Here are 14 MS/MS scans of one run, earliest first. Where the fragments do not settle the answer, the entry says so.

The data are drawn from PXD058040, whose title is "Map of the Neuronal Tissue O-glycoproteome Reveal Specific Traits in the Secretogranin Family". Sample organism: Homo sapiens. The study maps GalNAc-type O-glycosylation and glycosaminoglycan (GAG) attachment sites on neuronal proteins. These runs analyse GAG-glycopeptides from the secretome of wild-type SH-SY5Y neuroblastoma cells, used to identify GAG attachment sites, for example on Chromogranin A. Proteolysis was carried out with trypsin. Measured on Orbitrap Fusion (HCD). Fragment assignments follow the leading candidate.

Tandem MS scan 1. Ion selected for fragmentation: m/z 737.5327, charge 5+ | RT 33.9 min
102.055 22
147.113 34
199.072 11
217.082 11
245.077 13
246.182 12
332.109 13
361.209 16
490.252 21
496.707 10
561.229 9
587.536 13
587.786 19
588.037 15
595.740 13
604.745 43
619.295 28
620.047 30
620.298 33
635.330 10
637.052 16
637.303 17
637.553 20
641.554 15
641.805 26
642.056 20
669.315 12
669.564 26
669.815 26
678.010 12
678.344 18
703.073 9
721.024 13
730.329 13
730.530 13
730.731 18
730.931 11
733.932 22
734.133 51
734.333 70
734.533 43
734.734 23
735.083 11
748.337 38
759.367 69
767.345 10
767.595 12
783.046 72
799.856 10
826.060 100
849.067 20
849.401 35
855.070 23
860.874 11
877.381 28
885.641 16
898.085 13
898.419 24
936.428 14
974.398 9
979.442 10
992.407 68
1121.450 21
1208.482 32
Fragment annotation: y1 +K (147.113), y2 +V (246.182), y3 +D (361.209), y4 +E (490.252), y5 +E (619.295), y6 +E (748.337), y7 +E (877.381), y8 +D (992.407), y8^2 (496.707), y9 +E (1121.450), y9^2 (561.229), y10 +S (1208.482), y10^2 (604.745), b19^3 (678.010), b20^3 +E (721.024), b21^3 +D (759.367), b22^3 +A (783.046), b23^3 +E (826.060), b24^3 +S (855.070), b25^3 +E (898.085), b26^3 +D (936.428), b27^3 +E (979.442), y6-18 (730.329), y8-18 (974.398), y10-18^2 (595.740), prec-18^5 (733.932), prec-17^5 (734.133), ES-18 internal (199.072), ES internal (217.082), ED internal (245.077), SED internal (332.109), imm. E (102.055), b19^3 isotope (678.344), prec-17^5 isotope (734.333), prec-17^5 2nd isotope (734.533), prec-17^5 3rd isotope (734.734), b25^3 isotope (898.419)
Peptide call: LKC[Cysteinyl]GSGPVHISGQHLVAVEEDAESEDEEEEDVK - speculative, 25%

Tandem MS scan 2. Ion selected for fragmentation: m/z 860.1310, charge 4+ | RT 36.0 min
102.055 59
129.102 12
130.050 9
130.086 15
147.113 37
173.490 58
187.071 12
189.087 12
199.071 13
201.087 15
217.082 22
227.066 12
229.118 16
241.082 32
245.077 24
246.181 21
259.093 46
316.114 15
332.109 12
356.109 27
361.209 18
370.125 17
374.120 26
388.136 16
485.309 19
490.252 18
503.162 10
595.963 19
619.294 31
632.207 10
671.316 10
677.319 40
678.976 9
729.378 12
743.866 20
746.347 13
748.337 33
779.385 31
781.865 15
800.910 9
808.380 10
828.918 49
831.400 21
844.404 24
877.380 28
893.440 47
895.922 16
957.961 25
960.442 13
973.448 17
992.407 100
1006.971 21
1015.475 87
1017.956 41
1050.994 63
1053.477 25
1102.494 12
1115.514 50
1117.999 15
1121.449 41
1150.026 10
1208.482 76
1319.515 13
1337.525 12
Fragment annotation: y1 +K (147.113), y2 +V (246.181), y3 +D (361.209), y4 +E (490.252), y5 +E (619.294), y6 +E (748.337), y7 +E (877.380), y8 +D (992.407), y9 +E (1121.449), y10 +S (1208.482), y11 +E (1337.525), b8 (808.380), b14^2 (743.866), b15^2 +A (779.385), b16^2 +V (828.918), b17^2 +E (893.440), b17^3 (595.963), b18^2 +E (957.961), b19^2 +D (1015.475), b19^3 (677.319), b20^2 +A (1050.994), b21^2 +E (1115.514), y1-18 (129.102), y1-17 (130.086), y11-18 (1319.515), b19-17^2 (1006.971), b22-18^2 (1150.026), DA internal (187.071), ES-28 internal (189.087), ES-18 internal (199.071), AE internal (201.087), ES internal (217.082), ED-18 internal (227.066), VE internal (229.118), EE-18 internal (241.082), ED internal (245.077), EE internal (259.093), EDA internal (316.114), SED internal (332.109), EED-18 internal (356.109), EEE-18 internal (370.125), EED internal (374.120), EEE internal (388.136), EDEE internal (503.162), imm. E (102.055)
Peptide call: C[Carbamidomethyl]GSGPVHISGQH[Carbamidomethyl]LVAVEEDAESEDEEEEDVK - tentative, 60%; alternatively C[Carbamidomethyl]GSGPVH[Carbamidomethyl]ISGQHLVAVEEDAESEDEEEEDVK - speculative, 5%

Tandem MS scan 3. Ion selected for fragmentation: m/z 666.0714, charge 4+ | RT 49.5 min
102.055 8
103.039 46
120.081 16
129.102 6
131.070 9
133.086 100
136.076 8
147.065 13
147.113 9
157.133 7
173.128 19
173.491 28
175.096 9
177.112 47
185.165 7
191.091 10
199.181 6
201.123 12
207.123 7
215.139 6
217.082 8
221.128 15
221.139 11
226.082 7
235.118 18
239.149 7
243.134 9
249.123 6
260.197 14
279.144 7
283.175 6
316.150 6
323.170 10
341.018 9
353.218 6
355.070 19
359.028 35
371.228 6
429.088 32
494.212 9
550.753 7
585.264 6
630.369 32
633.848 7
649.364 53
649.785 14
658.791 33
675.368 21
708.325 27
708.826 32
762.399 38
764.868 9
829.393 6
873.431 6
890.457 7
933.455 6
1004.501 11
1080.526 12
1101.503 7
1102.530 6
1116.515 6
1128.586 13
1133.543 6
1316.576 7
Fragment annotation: y1 +K (147.113), y2 +L (260.197), y6 (675.368), y7 +S (762.399), y8 +Q (890.457), y9 +N (1004.501), y10 +E (1133.543), b8^2 (494.212), b9^2 +L (550.753), b11 +SE (1316.576), b11^2 (658.791), b12^2 +V (708.325), b13^2 +L (764.868), b14^2 +E (829.393), b19^2 (1101.503), y1-18 (129.102), y3-18 (371.228), y8-17 (873.431), y10-17 (1116.515), b10-18^2 (585.264), b11-18^2 (649.785), SEV internal (316.150), imm. E (102.055), imm. F (120.081), b12^2 isotope (708.826)
Peptide call: KH[Carbamidomethyl]SGFEDELSEVLENQSSQAELK - speculative, 30%; alternatively K[Carbamidomethyl]HSGFEDELSEVLENQSSQAELK - speculative, 15%; alternatively KHSGFEDE[Carbamidomethyl]LSEVLENQSSQAELK - speculative, 10%; alternatively KHSGFE[Carbamidomethyl]DELSEVLENQSSQAELK - speculative, 10%

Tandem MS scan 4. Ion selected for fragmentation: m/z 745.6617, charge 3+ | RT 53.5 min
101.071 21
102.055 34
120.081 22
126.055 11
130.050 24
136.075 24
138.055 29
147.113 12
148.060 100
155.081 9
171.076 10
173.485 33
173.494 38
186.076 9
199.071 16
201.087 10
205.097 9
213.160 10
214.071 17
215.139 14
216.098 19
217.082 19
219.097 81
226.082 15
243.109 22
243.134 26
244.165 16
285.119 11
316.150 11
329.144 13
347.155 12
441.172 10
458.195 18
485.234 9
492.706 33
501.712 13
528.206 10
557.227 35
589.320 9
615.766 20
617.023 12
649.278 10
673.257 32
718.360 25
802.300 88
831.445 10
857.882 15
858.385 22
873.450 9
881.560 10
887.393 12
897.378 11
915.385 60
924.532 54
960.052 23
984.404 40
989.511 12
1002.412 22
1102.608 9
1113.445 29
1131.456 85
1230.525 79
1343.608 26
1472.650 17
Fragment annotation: y1 +E (148.060), y2 +A (219.097), y3 +Q (347.155), y6 +QSS (649.278), b6 (673.257), b7 +E (802.300), b8 +L (915.385), b8^2 (458.195), b9 +S (1002.412), b9^2 (501.712), b10 +E (1131.456), b11 +V (1230.525), b11^2 (615.766), b12 +L (1343.608), b13 +E (1472.650), b15^2 +NQ (857.882), y1-18 (130.050), y2-18 (201.087), y3-18 (329.144), b8-18 (897.378), b9-18 (984.404), b9-18^2 (492.706), b10-18 (1113.445), b10-18^2 (557.227), a8 (887.393), SE-18 internal (199.071), GF internal (205.097), VL internal (213.160), EL-28 internal (215.139), QS internal (216.098), SE internal (217.082), NQ internal (243.109), EL internal (243.134), SEV internal (316.150), LENQ internal (485.234), imm. Q (101.071), imm. E (102.055), imm. F (120.081), b15^2 isotope (858.385)
Peptide call: HSGFEDELSEVLENQSSQAE - firm, 99%
Explained intensity: 73%
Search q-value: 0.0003
Cleavage: one end was not made by the enzyme

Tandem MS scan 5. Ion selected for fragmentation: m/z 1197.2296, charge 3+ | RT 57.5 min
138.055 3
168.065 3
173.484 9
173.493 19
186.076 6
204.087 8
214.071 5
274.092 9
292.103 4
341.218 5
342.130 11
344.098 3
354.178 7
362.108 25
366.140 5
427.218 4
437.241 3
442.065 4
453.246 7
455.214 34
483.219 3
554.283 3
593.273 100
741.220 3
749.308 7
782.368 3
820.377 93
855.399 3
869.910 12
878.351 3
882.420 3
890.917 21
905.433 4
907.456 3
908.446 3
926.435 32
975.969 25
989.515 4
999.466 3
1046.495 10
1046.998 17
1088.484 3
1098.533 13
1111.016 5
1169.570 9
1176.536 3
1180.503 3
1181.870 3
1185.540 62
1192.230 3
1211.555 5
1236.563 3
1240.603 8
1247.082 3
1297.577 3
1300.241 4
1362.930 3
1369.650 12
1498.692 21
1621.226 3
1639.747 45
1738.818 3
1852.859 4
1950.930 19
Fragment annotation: y7 (749.308), y8 +E (878.351), y10 +PL (1088.484), y11 +P (1185.540), y11^2 (593.273), y15 (1639.747), y15^2 (820.377), y16 +V (1738.818), y16^2 (869.910), y17^2 +A (905.433), y20^2 +PNA (1046.495), y21^2 +E (1111.016), b3 +[Carbamidomethyl]-LGL (341.218), b9 (999.466), b10 +V (1098.533), b11 +A (1169.570), b12 +A (1240.603), b13 +E (1369.650), b14 +E (1498.692), b19 (1950.930), PDE internal (342.130), PNAA internal (354.178), EIPP internal (437.241), PNAAV internal (453.246), PDEI internal (455.214), y20^2 isotope (1046.998)
Peptide call: [Carbamidomethyl]-LGLGIDEDEVAAEEPNAAVPDEIPPLEGDEDASR - speculative, 20%; alternatively LGLGIDE[Carbamidomethyl]DEVAAEEPNAAVPDEIPPLEGDEDASR - speculative, 5%; alternatively LGLGID[Carbamidomethyl]EDEVAAEEPNAAVPDEIPPLEGDEDASR - speculative, 5%; alternatively LGLGIDEDE[Carbamidomethyl]VAAEEPNAAVPDEIPPLEGDEDASR - speculative, 5%

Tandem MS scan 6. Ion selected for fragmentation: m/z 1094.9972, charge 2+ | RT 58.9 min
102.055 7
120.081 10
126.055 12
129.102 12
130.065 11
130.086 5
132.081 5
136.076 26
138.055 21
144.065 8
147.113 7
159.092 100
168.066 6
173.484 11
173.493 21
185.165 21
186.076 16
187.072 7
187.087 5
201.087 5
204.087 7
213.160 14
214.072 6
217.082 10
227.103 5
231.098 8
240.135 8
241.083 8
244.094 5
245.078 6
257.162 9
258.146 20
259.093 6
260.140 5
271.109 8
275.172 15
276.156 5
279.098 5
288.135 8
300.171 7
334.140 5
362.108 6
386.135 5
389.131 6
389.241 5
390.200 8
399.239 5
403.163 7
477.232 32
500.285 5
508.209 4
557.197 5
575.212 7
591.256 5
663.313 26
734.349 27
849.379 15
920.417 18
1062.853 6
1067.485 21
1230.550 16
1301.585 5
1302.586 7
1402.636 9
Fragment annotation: y1 +K (147.113), y2 +Q (275.172), y3 +D (390.200), y4 +S (477.232), y5 +W (663.313), y6 +A (734.349), y7 +D (849.379), y8 +A (920.417), y9 +F (1067.485), y10 +Y (1230.550), y11 +A (1301.585), y12 +T (1402.636), b2 +VL (213.160), b3 +W (399.239), b4 +T (500.285), y1-18 (129.102), y1-17 (130.086), y2-18 (257.162), y2-17 (258.146), a2 (185.165), AD internal (187.072), TD internal (217.082), DQ internal (244.094), WT-28 internal (260.140), WT internal (288.135), LW internal (300.171), FAD internal (334.140), TDGD internal (389.131), WTD internal (403.163), imm. F (120.081), imm. Y (136.076), imm. W (159.092), y11 isotope (1302.586)
Peptide call: VLWTDGDTAYFADAWSDQK - firm, 99%
Explained intensity: 67%
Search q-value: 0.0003
Cleavage: one end was not made by the enzyme

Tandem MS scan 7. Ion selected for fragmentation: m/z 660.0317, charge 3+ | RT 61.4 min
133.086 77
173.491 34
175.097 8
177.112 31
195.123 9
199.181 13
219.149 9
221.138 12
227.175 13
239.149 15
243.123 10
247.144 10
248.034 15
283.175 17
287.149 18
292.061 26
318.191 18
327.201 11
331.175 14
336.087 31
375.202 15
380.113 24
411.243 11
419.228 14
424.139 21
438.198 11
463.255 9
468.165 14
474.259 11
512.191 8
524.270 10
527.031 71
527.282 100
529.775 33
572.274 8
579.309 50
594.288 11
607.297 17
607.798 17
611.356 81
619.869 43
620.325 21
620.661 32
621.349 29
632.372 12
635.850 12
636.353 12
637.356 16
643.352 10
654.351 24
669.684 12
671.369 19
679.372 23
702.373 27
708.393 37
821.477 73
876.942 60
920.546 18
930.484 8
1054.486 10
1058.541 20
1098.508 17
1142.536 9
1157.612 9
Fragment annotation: y4 (524.270), y5 +L (637.356), y6 +A (708.393), y7 +I (821.477), y7^2 (411.243), y8 +V (920.546), y12^2 (679.372), b5 (621.349), b8 +PPD (930.484), b9 +Q (1058.541), b9^2 (529.775), b10 +V (1157.612), b10^2 (579.309), b11^2 +I (635.850), b12^2 +A (671.369), y5-17 (620.325), prec-17^3 (654.351), PPDQ internal (438.198), b11^2 isotope (636.353)
Peptide call: WHIIAPPDQVIALTFEK - good, 90%
Explained intensity: 29%
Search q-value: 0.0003
Cleavage: one end was not made by the enzyme

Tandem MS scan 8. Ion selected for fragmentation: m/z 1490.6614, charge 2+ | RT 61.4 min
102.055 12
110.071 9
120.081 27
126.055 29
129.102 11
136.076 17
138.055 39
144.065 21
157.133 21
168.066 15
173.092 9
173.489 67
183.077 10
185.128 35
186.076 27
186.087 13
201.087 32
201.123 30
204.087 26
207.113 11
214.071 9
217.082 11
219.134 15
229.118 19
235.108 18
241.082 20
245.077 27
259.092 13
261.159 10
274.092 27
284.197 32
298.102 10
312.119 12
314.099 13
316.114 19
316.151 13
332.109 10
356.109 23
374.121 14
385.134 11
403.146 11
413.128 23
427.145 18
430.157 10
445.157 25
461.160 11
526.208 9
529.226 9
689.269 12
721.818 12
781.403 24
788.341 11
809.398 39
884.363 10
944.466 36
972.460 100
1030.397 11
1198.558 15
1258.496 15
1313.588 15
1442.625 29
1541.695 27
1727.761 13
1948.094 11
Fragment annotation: y2 +SI (219.134), b2 +AL (185.128), b3 +V (284.197), b7 (809.398), b8 +Y (972.460), b10 +PE (1198.558), b11 +D (1313.588), b12 +E (1442.625), b13 +V (1541.695), y2-18 (201.123), a2 (157.133), a7 (781.403), a8 (944.466), DEA-18 internal (298.102), ESD-18 internal (314.099), DEA internal (316.114), SDI internal (316.151), ESD internal (332.109), EDE-18 internal (356.109), EDE internal (374.121), AESD internal (403.146), GQED internal (430.157), EDEA internal (445.157), C[Carbamidomethyl]HY internal (461.160), LDC[Carbamidomethyl]H internal (526.208), imm. E (102.055), imm. H (110.071), imm. F (120.081), imm. Y (136.076)
Peptide call: ALVLDC[Carbamidomethyl]HYPEDEVGQEDEAESDIFSI - good, 90%
Explained intensity: 51%
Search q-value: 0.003
Cleavage: one end was not made by the enzyme

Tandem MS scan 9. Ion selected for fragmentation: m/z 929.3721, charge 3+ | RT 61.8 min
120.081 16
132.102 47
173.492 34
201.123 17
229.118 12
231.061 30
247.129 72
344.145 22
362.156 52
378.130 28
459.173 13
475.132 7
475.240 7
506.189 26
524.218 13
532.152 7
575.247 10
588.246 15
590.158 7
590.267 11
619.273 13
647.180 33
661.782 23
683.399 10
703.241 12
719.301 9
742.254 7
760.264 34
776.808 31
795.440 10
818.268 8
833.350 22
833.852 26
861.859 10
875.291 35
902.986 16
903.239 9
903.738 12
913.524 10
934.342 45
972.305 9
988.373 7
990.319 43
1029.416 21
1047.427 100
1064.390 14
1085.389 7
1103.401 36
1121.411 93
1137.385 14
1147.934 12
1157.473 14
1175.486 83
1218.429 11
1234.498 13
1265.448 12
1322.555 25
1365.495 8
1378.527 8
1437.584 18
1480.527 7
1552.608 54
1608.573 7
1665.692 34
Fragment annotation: y1 +I (132.102), y2 +D (247.129), y3 +D (362.156), y4 +I (475.240), y5 +D (590.267), y9 (1064.390), y10 +G (1121.411), y11 +I (1234.498), b6 (575.247), b9 +DDE (934.342), b10 +I (1047.427), b11 +Q (1175.486), b12 +F (1322.555), b13 +D (1437.584), b14 +D (1552.608), b15 +I (1665.692), y2-18 (229.118), y3-18 (344.145), y10-18 (1103.401), b10-18 (1029.416), b11-18 (1157.473), DD internal (231.061), FDD internal (378.130), DIDD internal (459.173), DDDE internal (475.132), QFDD internal (506.189), imm. F (120.081)
Peptide call: TFGPGDDDEIQFDDIGDDDEDIDDI - firm, 99%
Explained intensity: 61%
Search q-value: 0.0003
Cleavage: one end was not made by the enzyme

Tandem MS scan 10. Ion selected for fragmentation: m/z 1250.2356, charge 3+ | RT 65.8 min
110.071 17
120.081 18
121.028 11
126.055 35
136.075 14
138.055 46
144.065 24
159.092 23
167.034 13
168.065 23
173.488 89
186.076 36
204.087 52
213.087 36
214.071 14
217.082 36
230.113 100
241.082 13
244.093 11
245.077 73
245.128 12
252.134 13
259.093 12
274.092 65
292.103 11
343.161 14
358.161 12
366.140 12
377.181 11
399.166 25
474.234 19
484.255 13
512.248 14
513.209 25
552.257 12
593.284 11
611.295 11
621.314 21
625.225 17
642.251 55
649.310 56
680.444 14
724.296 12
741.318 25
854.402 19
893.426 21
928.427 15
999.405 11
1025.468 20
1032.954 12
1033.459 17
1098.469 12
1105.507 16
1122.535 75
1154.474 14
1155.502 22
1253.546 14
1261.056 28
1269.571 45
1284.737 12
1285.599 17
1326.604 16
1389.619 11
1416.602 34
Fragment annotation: y2 +PN (230.113), y3 +F (377.181), y4 +P (474.234), y5 +H (611.295), y8 +GPY (928.427), y10 +PP (1122.535), y11 +Y (1285.599), y21^2 (1269.571), b2 +DE (245.077), b3 +L (358.161), b8 (999.405), b9 +V (1098.469), y2-17 (213.087), y10-17 (1105.507), y21-17^2 (1261.056), a2 (217.082), PPG internal (252.134), NEV internal (343.161), PDW internal (399.166), LPDW internal (512.248), PDWN internal (513.209), PGPYH internal (552.257), PDWNE internal (642.251), PPGPYH internal (649.310), PDWNEV internal (741.318), imm. H (110.071), imm. F (120.081), imm. Y (136.075), imm. W (159.092)
Peptide call: DELPDWNEVLPPWDREEDEVYPPGPYHPFPN - good, 90%
Explained intensity: 51%
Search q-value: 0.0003
Cleavage: one end was not made by the enzyme

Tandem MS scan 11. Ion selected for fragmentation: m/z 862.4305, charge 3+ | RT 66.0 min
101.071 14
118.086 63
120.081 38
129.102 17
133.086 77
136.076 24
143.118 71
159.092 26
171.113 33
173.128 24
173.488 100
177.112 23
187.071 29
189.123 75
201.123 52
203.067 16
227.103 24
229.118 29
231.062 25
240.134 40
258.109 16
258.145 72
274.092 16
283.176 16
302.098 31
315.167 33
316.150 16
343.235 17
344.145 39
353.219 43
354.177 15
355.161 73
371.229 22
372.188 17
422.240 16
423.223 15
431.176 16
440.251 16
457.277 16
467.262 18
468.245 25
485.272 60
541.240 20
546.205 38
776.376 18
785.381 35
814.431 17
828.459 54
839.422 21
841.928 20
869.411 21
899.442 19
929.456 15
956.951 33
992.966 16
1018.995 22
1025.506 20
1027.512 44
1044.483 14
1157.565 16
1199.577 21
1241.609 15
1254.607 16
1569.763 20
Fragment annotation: y1 +V (118.086), y2 +A (189.123), b2 +GI (171.113), b3 +S (258.145), b4 +L (371.229), b5 +N (485.272), b8 +PEQ (839.422), b9 +W (1025.506), b18^2 (1027.512), y16-17^2 (929.456), y21-17^2 (1199.577), b3-18 (240.134), b4-18 (353.219), b5-18 (467.262), b5-17 (468.245), b18-17^2 (1018.995), a2 (143.118), a4 (343.235), a5 (457.277), DDA internal (302.098), SLN internal (315.167), ISD internal (316.150), DID internal (344.145), PEQ internal (355.161), SDID internal (431.176), PEQW internal (541.240), imm. Q (101.071), imm. W (159.092)
Peptide call: GISLNPEQWSQLKEQISDIDDAV - good, 90%
Explained intensity: 50%
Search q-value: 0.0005
Cleavage: one end was not made by the enzyme

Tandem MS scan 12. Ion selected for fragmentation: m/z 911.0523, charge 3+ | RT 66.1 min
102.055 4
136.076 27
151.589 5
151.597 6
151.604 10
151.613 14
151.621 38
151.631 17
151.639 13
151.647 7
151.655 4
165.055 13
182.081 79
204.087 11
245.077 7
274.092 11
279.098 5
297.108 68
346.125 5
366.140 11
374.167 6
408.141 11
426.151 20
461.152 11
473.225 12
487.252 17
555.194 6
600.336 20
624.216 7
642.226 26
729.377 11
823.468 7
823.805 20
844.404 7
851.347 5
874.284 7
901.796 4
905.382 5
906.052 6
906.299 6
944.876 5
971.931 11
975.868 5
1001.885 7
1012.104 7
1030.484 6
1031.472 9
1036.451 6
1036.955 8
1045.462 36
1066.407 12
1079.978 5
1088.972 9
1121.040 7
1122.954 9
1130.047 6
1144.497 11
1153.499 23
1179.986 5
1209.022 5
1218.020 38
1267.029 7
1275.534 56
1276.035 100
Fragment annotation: y1 +Y (182.081), y2 +D (297.108), y3 +E (426.151), y4 +E (555.194), y5 +S (642.226), y16^2 (1001.885), y17^2 +E (1066.407), y18^2 +L (1122.954), b4 (374.167), b5 +L (487.252), b6 +L (600.336), b7 +E (729.377), b8 +D (844.404), b9 +W (1030.484), b17^2 (971.931), b18^2 +F (1045.462), b19^2 +S (1088.972), b20^2 +E (1153.499), b21^2 +E (1218.020), b22^2 +D (1275.534), y2-18 (279.098), y3-18 (408.141), y5-18 (624.216), b18-18^2 (1036.451), b18-17^2 (1036.955), b19-18^2 (1079.978), b20-18^2 (1144.497), b21-18^2 (1209.022), b22-17^2 (1267.029), prec-17^3 (905.382), ED internal (245.077), SEE internal (346.125), SEED internal (461.152), imm. E (102.055), imm. Y (136.076), b22^2 isotope (1276.035)
Peptide call: SSAQLLEDWGM[Oxidation]EDIDHVFSEEDY - firm, 98%
Explained intensity: 72%
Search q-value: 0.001
Cleavage: one end was not made by the enzyme

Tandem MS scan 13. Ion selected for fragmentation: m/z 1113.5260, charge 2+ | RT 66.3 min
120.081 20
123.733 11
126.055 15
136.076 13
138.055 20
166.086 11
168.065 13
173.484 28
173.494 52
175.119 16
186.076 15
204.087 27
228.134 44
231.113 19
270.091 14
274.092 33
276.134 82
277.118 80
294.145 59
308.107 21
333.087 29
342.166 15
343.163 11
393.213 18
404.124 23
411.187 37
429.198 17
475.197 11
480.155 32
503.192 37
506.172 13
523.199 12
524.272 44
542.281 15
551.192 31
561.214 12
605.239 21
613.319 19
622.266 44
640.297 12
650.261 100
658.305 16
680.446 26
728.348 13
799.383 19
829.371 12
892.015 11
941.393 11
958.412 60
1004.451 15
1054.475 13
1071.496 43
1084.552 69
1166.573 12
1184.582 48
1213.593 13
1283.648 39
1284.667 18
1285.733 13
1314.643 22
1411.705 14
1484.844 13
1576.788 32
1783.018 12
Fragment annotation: y1 +F (166.086), y2 +Q (294.145), y3 +V (393.213), y15 (1576.788), b2 +FC[Carbamidomethyl] (308.107), b4 +GD (480.155), b5 +A (551.192), b6 +V (650.261), b10 (1004.451), y2-18 (276.134), y2-17 (277.118), a5 (523.199), a6 (622.266), C[Carbamidomethyl]GD internal (333.087), GDAV internal (343.163), C[Carbamidomethyl]GDA internal (404.124), imm. F (120.081)
Peptide call: FC[Carbamidomethyl]GDAVPGSISSEGNELLVQF - good, 90%
Explained intensity: 37%
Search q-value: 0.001
Cleavage: one end was not made by the enzyme

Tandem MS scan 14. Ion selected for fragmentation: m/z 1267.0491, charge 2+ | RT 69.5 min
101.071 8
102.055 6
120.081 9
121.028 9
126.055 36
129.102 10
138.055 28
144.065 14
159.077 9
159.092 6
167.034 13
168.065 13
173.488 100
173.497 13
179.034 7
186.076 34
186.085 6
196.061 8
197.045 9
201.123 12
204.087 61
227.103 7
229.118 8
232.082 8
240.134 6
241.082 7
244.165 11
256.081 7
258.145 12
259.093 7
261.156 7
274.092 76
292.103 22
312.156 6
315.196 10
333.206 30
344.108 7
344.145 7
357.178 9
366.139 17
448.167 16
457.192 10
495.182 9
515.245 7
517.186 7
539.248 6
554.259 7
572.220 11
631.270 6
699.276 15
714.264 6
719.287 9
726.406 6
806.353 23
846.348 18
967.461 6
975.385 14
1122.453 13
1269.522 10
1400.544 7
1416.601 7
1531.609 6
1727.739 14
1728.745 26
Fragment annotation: y2 +NK (261.156), y4 +DY (539.248), y5 +C[Carbamidomethyl] (699.276), y6 +F (846.348), y7 +E (975.385), y8 +F (1122.453), y9 +F (1269.522), y10 +F (1416.601), y11 +D (1531.609), y13 +PV (1727.739), b2 +SA (159.077), b3 +V (258.145), b9 (806.353), y1-18 (129.102), b3-18 (240.134), b6-18 (515.245), imm. E (102.055), imm. F (120.081), y13 isotope (1728.745)
Peptide call: SAVTSSGDTPVDFFFEFC[Carbamidomethyl]DYNK - firm, 99%
Explained intensity: 24%
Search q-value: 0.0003
Cleavage: one end was not made by the enzyme